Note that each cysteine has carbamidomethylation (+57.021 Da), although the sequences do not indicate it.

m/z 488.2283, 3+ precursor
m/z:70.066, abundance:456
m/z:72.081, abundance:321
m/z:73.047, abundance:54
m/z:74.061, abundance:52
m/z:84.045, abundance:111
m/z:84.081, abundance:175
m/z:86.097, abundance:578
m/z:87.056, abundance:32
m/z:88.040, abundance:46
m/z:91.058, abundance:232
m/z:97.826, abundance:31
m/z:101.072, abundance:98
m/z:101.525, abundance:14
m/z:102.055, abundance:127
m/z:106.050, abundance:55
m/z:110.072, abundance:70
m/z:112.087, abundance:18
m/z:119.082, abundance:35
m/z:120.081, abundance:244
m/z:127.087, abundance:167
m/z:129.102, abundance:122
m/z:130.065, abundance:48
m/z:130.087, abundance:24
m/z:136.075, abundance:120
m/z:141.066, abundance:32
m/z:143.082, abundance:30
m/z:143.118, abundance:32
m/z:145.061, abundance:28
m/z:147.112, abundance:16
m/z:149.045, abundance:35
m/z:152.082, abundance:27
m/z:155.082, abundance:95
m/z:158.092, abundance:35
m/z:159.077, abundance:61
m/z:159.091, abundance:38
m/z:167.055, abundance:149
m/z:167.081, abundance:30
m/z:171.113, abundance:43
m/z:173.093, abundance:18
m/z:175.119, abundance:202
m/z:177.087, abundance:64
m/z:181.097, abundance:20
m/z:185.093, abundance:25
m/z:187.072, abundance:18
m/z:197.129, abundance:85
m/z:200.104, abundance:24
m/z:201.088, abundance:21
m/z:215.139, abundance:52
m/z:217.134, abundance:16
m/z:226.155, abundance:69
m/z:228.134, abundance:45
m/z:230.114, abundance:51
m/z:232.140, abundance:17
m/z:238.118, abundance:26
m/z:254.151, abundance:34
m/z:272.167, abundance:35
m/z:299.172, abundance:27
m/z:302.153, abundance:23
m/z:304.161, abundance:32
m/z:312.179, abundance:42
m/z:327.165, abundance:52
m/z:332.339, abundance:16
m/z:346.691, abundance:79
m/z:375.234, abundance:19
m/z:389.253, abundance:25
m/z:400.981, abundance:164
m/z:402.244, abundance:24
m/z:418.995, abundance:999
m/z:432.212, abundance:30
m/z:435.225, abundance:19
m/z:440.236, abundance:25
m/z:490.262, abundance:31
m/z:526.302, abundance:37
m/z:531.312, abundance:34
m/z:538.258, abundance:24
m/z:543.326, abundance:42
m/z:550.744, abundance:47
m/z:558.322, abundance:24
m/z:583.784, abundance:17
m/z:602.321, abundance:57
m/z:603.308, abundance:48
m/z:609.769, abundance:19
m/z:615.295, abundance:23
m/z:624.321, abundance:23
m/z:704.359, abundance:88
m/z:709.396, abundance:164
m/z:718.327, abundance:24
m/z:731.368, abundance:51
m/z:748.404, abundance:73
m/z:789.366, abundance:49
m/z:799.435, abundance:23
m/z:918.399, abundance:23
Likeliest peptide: FPTQAEADYQHR, probability 0.99
Modifications: none; Elemental formula: C64H91N19O21; Theoretical neutral mass: 1461.6637 Da; Mass error: -0.4 ppm; Backbone bonds with an ion: 8 of 11; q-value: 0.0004; Order not shown by the fragments: F1-P2, T3-A5
Marked peaks: 70.066 [imm(P)], 74.061 [imm(T)], 84.045 [imm(E-H2O)], 88.040 [imm(D)], 101.072 [imm(Q)], 102.055 [imm(E)], 110.072 [imm(H)], 112.087 [imm(R-NH3)], 120.081 [imm(F)], 136.075 [imm(Y)], 158.092 [y1-NH3], 175.119 [y1], 217.134 [a2], 302.153 [y4²⁺], 312.179 [y2], 327.165 [internal PTQ], 440.236 [y3], 550.744 [y9-NH3²⁺], 603.308 [y4], 609.769 [y10²⁺], 718.327 [y5], 789.366 [y6], 918.399 [y7]

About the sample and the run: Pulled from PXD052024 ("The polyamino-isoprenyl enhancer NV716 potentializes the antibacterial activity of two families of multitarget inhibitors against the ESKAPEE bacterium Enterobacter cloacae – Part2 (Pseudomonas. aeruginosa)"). The sample material stems from Pseudomonas aeruginosa BWHPSA046. Recorded for this sample: strain: PAO1; material: total cell lysate; extract: streptavidin enrichment of desthiobiotin-clicked proteins. The digest was prepared with trypsin. Instrument used: Q Exactive Plus. The peak lists were processed by MaxQuant, which moves fragments of known charge to their 1+ m/z.